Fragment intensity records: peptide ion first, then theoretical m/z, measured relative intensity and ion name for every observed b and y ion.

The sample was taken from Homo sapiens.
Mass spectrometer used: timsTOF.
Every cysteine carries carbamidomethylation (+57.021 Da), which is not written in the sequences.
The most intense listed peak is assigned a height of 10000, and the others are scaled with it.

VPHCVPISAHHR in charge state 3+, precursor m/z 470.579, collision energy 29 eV
312.178 (2375) <y2>
334.187 (4980) <b3>
345.673 (4905) <b6²⁺>
360.699 (4062) <y6²⁺>
409.225 (9312) <y7²⁺>
449.237 (2720) <y3>
494.218 (4521) <b4>
520.274 (3909) <y4>
538.775 (3831) <y9²⁺>
593.286 (5825) <b5>
607.304 (8086) <y10²⁺>
607.306 (10000) <y5>
690.339 (3103) <b6>
720.390 (2490) <y6>
803.423 (2529) <b7>
817.443 (7627) <y7>
916.511 (3296) <y8>
1076.542 (3181) <y9>

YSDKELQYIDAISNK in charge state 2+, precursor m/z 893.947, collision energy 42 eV
348.188 (2113) <y3>
366.130 (1643) <b3>
461.272 (3521) <y4>
494.225 (3755) <b4>
532.309 (10000) <y5>
623.267 (1315) <b5>
647.336 (3005) <y6>
736.351 (1080) <b6>
760.420 (516) <y7>
864.410 (4507) <b7>
923.483 (2817) <y8>
1051.542 (4084) <y9>
1164.626 (657) <y10>
1293.668 (610) <y11>
1326.621 (1831) <b11>
1439.705 (1174) <b12>

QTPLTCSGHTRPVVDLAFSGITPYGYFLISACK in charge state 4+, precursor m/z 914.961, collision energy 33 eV
230.114 (6597) <b2>
378.181 (6318) <y3>
465.213 (7988) <y4>
578.297 (5210) <y5>
659.829 (8818) <y11²⁺>
691.381 (1805) <y6>
710.352 (5068) <y12²⁺>
838.449 (1528) <y7>
917.467 (5347) <b17²⁺>
991.002 (3958) <b18²⁺>
1001.512 (3818) <y8>
1058.534 (3333) <y9>
1063.028 (10000) <b20²⁺>
1083.489 (3403) <b10>
1119.570 (8125) <b21²⁺>
1170.094 (5278) <b22²⁺>
1318.650 (625) <y11>

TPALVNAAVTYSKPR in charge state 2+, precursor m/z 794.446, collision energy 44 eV
199.108 (1799) <b2>
270.145 (10000) <b3>
272.172 (951) <y2>
383.229 (3240) <b4>
400.267 (1337) <y3>
482.297 (6865) <b5>
487.299 (3882) <y4>
596.340 (1722) <b6>
650.362 (1516) <y5>
667.377 (3496) <b7>
738.414 (823) <b8>
751.410 (2236) <y6>
837.483 (1054) <b9>
850.478 (3752) <y7>
921.515 (6143) <y8>
992.552 (1337) <y9>
1101.594 (463) <b11>
1106.595 (5708) <y10>
1188.626 (565) <b12>
1205.664 (4653) <y11>
1316.721 (1157) <b13>
1318.748 (2159) <y12>
1389.785 (1260) <y13>

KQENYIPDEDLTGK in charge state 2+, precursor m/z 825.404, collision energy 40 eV
386.203 (5308) <b3>
662.336 (5679) <y6>
663.310 (10000) <b5>
776.394 (6543) <b6>
777.362 (6294) <y7>
874.415 (7407) <y8>
987.499 (9258) <y9>
988.473 (8521) <b8>
1232.543 (6792) <b10>

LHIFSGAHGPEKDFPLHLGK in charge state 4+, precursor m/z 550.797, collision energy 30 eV
251.150 (6172) <b2>
317.218 (7661) <y3>
332.711 (10000) <y6²⁺>
364.234 (3333) <b3>
406.245 (3831) <y7²⁺>
454.277 (1844) <y4>
460.741 (6455) <b9²⁺>
567.361 (6382) <y5>
637.836 (5601) <b12²⁺>
655.356 (8511) <b6>
664.414 (8652) <y6>
669.364 (3191) <y12²⁺>
695.349 (6523) <b13²⁺>
726.393 (2554) <b7>
737.894 (1702) <y13²⁺>
768.883 (5532) <b14²⁺>
801.923 (6030) <y15²⁺>
811.482 (4539) <y7>
845.439 (7378) <y16²⁺>
918.973 (8154) <y17²⁺>
920.474 (2979) <b9>
926.509 (3972) <y8>
942.481 (4468) <b17²⁺>
1027.534 (780) <b19²⁺>
1054.604 (4680) <y9>
1337.721 (1277) <y12>

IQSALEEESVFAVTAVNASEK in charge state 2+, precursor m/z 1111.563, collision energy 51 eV
548.267 (5176) <y5>
642.346 (10000) <b6>
647.336 (7412) <y6>
771.388 (2942) <b7>
819.421 (3530) <y8>
918.489 (6587) <y9>
987.463 (6001) <b9>
1322.695 (2354) <y13>

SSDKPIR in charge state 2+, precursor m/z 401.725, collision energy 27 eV
385.256 (10000) <y3>
418.193 (2920) <b4>
513.351 (8584) <y4>
515.246 (2301) <b5>
628.330 (797) <b6>
628.378 (4380) <y5>
715.410 (4160) <y6>

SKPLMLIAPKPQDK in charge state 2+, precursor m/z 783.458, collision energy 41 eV
216.134 (10000) <b2>
390.198 (3071) <y3>
487.251 (2715) <y4>
557.312 (2644) <b5>
615.346 (4714) <y5>
670.396 (5073) <b6>
712.399 (5786) <y6>
783.436 (3928) <y7>
783.480 (2571) <b7>
854.517 (2428) <b8>
896.520 (6855) <y8>
1009.604 (4214) <y9>
1140.645 (3787) <y10>
1350.781 (714) <y12>

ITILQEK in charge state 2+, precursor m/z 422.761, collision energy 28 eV
328.223 (7456) <b3>
404.214 (2720) <y3>
517.298 (8599) <y4>
630.382 (3596) <y5>
731.430 (10000) <y6>

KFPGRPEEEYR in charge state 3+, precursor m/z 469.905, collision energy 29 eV
338.182 (2778) <y2>
467.225 (4060) <y3>
471.246 (4443) <b8²⁺>
566.773 (10000) <y9²⁺>
596.267 (3333) <y4>
640.307 (6538) <y10²⁺>
812.441 (427) <b7>
822.363 (1624) <y6>

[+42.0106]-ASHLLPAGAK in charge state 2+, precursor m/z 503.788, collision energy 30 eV
275.171 (3999) <y3>
346.208 (10000) <y4>
443.261 (8062) <y5>
451.230 (5000) <b4>
564.314 (7563) <b5>
732.404 (4250) <b7>